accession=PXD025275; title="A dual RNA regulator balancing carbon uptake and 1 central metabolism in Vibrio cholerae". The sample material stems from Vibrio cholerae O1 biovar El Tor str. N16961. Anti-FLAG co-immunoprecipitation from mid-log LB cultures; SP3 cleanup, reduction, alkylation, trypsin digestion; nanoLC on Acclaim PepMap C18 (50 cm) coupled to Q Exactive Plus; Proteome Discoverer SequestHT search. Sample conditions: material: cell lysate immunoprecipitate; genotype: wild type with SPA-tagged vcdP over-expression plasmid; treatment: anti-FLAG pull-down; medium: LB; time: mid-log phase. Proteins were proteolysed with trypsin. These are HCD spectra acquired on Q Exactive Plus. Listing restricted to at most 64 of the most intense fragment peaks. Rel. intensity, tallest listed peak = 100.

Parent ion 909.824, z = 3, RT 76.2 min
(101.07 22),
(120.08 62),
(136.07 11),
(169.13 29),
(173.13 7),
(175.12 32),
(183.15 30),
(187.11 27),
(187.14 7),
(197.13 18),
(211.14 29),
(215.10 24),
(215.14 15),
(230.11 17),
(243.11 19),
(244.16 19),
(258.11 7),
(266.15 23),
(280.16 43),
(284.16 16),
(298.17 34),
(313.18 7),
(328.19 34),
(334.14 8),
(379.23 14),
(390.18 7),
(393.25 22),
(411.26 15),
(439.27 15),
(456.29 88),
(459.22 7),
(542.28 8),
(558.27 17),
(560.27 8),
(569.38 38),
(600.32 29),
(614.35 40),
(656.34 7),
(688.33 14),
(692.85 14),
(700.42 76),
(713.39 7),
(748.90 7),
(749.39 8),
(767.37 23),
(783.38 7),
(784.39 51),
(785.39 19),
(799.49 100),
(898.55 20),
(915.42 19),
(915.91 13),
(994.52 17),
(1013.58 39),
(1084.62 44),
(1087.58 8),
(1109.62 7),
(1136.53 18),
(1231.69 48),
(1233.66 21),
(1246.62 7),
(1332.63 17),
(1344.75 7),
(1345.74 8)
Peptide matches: {"LAQTQNQPLFNQLFADVVMLPALR": "99%"}
Mods: none
Chemical formula: C124H199N33O34S
Matched intensity: 61%
Organism: Vibrio cholerae
Neutral mass: 2726.450 Da
Peak annotations:
175.12: y(1)
456.29: y(4)
569.38: y(5)
700.42: y(6)
799.49: y(7)
898.55: y(8)
1013.58: y(9)
1084.62: y(10)
1231.69: y(11)
1344.75: y(12)
313.18: b(3)
542.28: b(5)
656.34: b(6)
784.39: b(7)
994.52: b(9)
439.27: y(4)-NH3
767.37: b(7)-NH3
183.15: int PL-CO
187.11: int DV-CO
211.14: int PL
215.10: int DV
230.11: int QT
243.11: int QN
334.14: int FAD
390.18: int FNQ
600.32: int PLFNQ
101.07: immonium Q
120.08: immonium F
1345.74: y(12)+i